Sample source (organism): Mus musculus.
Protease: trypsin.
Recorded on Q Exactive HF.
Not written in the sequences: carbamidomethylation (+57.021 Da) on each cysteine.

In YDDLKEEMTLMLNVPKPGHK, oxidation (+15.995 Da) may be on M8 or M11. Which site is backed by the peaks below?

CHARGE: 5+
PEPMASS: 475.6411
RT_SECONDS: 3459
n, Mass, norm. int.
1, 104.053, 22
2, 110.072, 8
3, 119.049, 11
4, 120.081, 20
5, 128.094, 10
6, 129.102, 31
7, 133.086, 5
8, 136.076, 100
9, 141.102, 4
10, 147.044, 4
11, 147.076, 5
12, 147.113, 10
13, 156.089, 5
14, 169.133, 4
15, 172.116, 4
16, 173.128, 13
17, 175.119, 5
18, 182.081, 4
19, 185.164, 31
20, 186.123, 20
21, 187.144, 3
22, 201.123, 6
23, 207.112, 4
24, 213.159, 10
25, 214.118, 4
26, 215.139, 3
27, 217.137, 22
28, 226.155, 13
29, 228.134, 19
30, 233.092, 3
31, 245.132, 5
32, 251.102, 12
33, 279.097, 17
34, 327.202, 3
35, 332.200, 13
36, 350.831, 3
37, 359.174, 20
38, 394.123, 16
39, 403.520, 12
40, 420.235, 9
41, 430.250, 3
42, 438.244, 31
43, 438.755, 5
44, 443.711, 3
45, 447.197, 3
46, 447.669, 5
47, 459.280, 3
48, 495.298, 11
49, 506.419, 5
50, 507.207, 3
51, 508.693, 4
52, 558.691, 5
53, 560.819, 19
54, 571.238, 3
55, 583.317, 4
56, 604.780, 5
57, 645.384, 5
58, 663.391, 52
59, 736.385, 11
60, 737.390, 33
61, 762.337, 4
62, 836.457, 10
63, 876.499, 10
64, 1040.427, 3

The observation of y(10)^2 at 560.819, b(9)^2 at 571.238 and b(8) at 1040.427 is consistent with M8 and inconsistent with M11. M8 is the modified position, so the peptide reads YDDLKEEM[+15.9949]TLMLNVPKPGHK.

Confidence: 98%
Ions assigned: 136.076 imm(Y), 663.391 y(6), 438.244 y(4), 129.102 y(1)-H2O, 104.053 imm(M), 217.137 int(LM-CO), 359.174 int(MLN), 186.123 int(NV-CO), 228.134 int(LN), 560.819 y(10)^2, 279.097 b(2), 394.123 b(3), 332.200 y(6)^2, 226.155 int(PK), 251.102 a(2), 495.298 y(9)^2, 147.113 y(1), 876.499 y(8), 420.235 y(4)-H2O, 110.072 imm(H), 438.755 y(8)^2, 245.132 int(LM), 214.118 int(NV), 507.207 b(4), 187.144 int(TL-CO), 215.139 int(TL), 571.238 b(9)^2, 327.202 int(LNV), 447.197 b(7)^2, 1040.427 b(8)